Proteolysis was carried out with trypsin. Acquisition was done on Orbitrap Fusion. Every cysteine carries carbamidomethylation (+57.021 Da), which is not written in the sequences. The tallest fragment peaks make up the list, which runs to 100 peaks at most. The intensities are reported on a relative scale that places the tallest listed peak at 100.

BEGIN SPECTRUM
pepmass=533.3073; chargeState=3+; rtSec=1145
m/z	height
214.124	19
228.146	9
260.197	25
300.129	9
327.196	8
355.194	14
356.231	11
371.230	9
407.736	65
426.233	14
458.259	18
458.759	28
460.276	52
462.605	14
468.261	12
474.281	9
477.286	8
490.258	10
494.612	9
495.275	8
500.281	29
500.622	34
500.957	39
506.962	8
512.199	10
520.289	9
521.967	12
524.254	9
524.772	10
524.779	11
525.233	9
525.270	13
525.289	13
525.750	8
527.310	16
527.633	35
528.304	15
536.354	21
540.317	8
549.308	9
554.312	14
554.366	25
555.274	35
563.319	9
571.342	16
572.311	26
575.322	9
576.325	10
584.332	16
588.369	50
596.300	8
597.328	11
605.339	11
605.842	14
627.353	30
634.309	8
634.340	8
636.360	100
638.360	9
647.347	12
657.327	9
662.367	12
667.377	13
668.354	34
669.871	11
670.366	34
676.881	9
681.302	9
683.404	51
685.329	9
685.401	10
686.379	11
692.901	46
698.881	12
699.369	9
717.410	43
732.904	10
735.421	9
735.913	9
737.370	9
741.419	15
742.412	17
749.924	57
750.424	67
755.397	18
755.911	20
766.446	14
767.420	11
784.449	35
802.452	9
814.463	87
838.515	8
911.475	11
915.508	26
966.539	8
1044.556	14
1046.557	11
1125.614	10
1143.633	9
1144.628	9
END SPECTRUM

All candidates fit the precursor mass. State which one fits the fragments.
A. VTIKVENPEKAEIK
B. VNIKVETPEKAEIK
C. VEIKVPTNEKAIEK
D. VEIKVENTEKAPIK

Candidate B, VNIKVETPEKAEIK.

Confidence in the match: firm, 99%
Explained peaks: 260.197 = y_2 | 460.276 = y_4 | 588.369 = y_5 | 717.410 = y_6 | 814.463 = y_7 | 407.736 = y_7(2+) | 915.508 = y_8 | 458.259 = y_8(2+) | 1044.556 = y_9 | 1143.633 = y_10 | 572.311 = y_10(2+) | 636.360 = y_11(2+) | 692.901 = y_12(2+) | 749.924 = y_13(2+) | 554.366 = b_5 | 683.404 = b_6 | 784.449 = b_7 | 605.339 = b_11(2+) | 669.871 = b_12(2+) | 371.230 = y_3-18 | 571.342 = y_5-17 | 1125.614 = y_10-18 | 563.319 = y_10-18(2+) | 627.353 = y_11-18(2+) | 741.419 = y_13-17(2+) | 536.354 = b_5-18 | 766.446 = b_7-18 | 767.420 = b_7-17 | 527.310 = parent-18(3+) | 527.633 = parent-17(3+) | 355.194 = int PEK | 426.233 = int PEKA | 555.274 = int PEKAE | 668.354 = int PEKAEI | 605.842 = b_11(2+) M+1 | 750.424 = y_13(2+) M+1 | 1144.628 = y_10 M+1